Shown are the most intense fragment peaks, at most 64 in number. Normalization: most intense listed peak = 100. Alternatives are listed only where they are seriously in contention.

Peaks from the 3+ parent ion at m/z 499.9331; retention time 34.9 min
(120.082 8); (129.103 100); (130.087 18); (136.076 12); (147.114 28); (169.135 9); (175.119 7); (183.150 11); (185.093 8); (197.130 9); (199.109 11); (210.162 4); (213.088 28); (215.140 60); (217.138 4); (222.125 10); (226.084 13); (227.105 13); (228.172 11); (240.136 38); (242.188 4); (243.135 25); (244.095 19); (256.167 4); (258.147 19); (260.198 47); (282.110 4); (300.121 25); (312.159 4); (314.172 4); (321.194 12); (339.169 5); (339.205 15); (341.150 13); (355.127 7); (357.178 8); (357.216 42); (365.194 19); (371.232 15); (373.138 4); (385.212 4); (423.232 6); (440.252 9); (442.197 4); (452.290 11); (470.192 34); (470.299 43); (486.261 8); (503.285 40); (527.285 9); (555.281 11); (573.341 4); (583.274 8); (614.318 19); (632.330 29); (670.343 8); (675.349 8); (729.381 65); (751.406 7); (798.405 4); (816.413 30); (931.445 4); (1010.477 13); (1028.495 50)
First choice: LEKVPDSPENELK
Certainty: 0.99
Other contenders: -
Mods: none | Elemental formula: C65H108N16O24 | Error: +3.5 ppm | Matched intensity: 90% | Bond coverage: 11 of 12 | Protein: InaD-like protein (PATJ, Q8NI35) | Protein positions: 516-528
Annotated peaks: 147.114 is y1, 260.198 is y2, 503.285 is y4, 632.330 is y5, 729.381 is y6, 365.194 is y6²⁺, 816.413 is y7, 931.445 is y8, 1028.495 is y9, 243.135 is b2, 371.232 is b3, 470.299 is b4, 385.212 is b7²⁺, 555.281 is b10²⁺, 129.103 is y1-H2O, 130.087 is y1-NH3, 242.188 is y2-H2O, 486.261 is y4-NH3, 614.318 is y5-H2O, 798.405 is y7-H2O, 1010.477 is y9-H2O, 452.290 is b4-H2O, 751.406 is b7-H2O, 215.140 is a2, 169.135 is internal VP-CO, 185.093 is internal SP, 197.130 is internal VP, 199.109 is internal PE-CO, 213.088 is internal PD, 226.084 is internal EN-H2O, 227.105 is internal PE, 228.172 is internal KV, 240.136 is internal EK-H2O, 244.095 is internal EN, 258.147 is internal EK, 282.110 is internal PDS-H2O, 300.121 is internal PDS, 312.159 is internal VPD, 339.169 is internal NEL-H2O, 339.205 is internal EKV-H2O, 341.150 is internal PEN, 355.127 is internal ENE-H2O, 357.178 is internal NEL, 357.216 is internal EKV, 373.138 is internal ENE, 440.252 is internal KVPD, 470.192 is internal PENE, 583.274 is internal PENEL

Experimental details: Derived from Homo sapiens. Protein digestion was performed with trypsin. For these spectra the fragmentation method was HCD.